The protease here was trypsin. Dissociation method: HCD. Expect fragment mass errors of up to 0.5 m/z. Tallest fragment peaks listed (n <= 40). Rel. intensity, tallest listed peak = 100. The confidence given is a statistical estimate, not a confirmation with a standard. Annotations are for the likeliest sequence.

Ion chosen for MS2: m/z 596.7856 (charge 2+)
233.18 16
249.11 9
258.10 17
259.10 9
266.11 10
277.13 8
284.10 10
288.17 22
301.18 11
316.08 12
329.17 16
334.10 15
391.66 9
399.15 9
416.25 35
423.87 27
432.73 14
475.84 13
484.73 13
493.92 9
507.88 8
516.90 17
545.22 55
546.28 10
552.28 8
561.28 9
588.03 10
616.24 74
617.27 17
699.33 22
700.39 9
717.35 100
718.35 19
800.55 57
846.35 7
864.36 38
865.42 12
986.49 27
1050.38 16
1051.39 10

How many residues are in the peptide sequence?
Residue count: 11.

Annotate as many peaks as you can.
288.17  y2
301.18  a4
329.17  b4
399.15  y3-NH3
416.25  y3
432.73  y7++
545.22  y4
546.28  y4 13C
552.28  y10-H2O++
561.28  y10++
588.03  p-H2O++
616.24  y5
617.27  y5 13C
699.33  y6-H2O
700.39  y6-H2O 13C
717.35  y6
718.35  y6 13C
846.35  y7-H2O
864.36  y7
865.42  y7 13C
1050.38  y9
1051.39  y9 13C

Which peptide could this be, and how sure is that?
  AAGEM[+15.9949]TAEQLR, probability 99%

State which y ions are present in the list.
y2, y3, y4, y5, y6, y7, y9 and y10.

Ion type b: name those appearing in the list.
b4.

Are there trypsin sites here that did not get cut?
None.

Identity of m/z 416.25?
What appears at m/z 416.25 is y3, namely the last 3 residues (QLR), charge 1+.